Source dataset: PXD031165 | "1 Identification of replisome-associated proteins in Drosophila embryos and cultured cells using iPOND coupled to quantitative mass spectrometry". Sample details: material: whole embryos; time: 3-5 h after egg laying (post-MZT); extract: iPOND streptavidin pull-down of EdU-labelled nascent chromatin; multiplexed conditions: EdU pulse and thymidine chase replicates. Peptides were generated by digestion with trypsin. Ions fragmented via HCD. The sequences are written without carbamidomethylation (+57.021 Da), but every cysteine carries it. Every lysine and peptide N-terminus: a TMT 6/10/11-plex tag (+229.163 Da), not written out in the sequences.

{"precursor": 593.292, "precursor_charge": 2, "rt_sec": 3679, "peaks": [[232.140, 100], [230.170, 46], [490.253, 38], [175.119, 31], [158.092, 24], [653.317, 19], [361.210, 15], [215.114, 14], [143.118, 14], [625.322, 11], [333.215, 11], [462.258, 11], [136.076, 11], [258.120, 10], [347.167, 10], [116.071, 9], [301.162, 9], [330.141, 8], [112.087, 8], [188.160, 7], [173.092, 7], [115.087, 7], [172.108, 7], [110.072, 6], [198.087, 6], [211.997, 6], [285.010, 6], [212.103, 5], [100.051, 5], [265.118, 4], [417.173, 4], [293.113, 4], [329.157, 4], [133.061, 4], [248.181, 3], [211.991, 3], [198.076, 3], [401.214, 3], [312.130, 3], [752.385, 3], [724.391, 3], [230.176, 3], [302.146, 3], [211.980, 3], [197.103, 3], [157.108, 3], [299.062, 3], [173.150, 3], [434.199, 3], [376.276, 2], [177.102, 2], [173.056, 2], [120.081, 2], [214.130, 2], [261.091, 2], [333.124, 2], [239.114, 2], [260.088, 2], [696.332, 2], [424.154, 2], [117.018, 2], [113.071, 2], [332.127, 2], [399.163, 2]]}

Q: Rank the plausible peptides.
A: MEYVSDGR
Confidence: confident, 99%

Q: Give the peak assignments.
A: 112.087 = imm R-NH3, 136.076 = imm Y, 157.108 = y_1-H2O, 158.092 = y_1-NH3, 173.056 = int(DG), 175.119 = y_1, 214.130 = y_2-H2O, 215.114 = y_2-NH3, 230.170 = intact tag, 232.140 = y_2, 260.088 = int(SDG), 265.118 = int(EY-CO), 293.113 = int(EY), 329.157 = y_3-H2O, 330.141 = y_3-NH3, 333.215 = a_1, 347.167 = y_3, 361.210 = b_1, 417.173 = y_4-NH3, 434.199 = y_4, 462.258 = a_2, 490.253 = b_2, 625.322 = a_3, 653.317 = b_3, 696.332 = y_6, 724.391 = a_4, 752.385 = b_4

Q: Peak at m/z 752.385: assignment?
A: m/z 752.385 corresponds to b_4, i.e. the first 4 residues (MEYV), charge 1+.